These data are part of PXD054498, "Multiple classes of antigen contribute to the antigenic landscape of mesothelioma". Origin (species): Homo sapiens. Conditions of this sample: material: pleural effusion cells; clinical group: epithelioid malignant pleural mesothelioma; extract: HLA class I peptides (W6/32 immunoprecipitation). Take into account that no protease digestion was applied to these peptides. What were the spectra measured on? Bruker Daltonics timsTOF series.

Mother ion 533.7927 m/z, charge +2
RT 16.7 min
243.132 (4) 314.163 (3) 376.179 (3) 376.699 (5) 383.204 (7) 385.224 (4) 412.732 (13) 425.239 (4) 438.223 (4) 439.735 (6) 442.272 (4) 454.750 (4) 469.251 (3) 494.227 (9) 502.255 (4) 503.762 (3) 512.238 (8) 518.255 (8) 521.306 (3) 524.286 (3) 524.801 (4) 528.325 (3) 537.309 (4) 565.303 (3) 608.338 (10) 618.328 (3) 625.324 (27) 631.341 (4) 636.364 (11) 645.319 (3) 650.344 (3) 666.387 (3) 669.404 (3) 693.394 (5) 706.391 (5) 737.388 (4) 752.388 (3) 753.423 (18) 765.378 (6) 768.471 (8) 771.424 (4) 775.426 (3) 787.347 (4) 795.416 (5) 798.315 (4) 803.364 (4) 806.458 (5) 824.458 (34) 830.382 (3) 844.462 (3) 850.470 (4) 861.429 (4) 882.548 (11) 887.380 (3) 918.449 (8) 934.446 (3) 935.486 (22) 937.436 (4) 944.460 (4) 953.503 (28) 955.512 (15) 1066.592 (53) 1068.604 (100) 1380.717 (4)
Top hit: IEAKLEGHGL, confident, 99%
Mods: none
Error: -10.3 ppm
Bond coverage: 8 of 9
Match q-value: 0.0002
Protein match: EH domain-containing protein 2 (EHD2, Q9NZN4)
Measured neutral mass: 1065.571 Da
Order not shown by the fragments: G7-H8
Peak assignments: 243.13 = b(2); 314.16 = b(3); 383.20 = y(4); 412.73 = y(8)(2+); 425.24 = b(4)-NH3; 439.74 = b(8)(2+); 442.27 = b(4); 494.23 = y(5)-H2O; 512.24 = y(5); 524.80 = prec-H2O(2+); 625.32 = y(6); 666.39 = b(6)-H2O; 753.42 = y(7); 806.46 = y(8)-H2O; 824.46 = y(8); 861.43 = b(8)-NH3; 918.45 = b(9)-NH3; 935.49 = b(9); 953.50 = y(9); 1066.59 = prec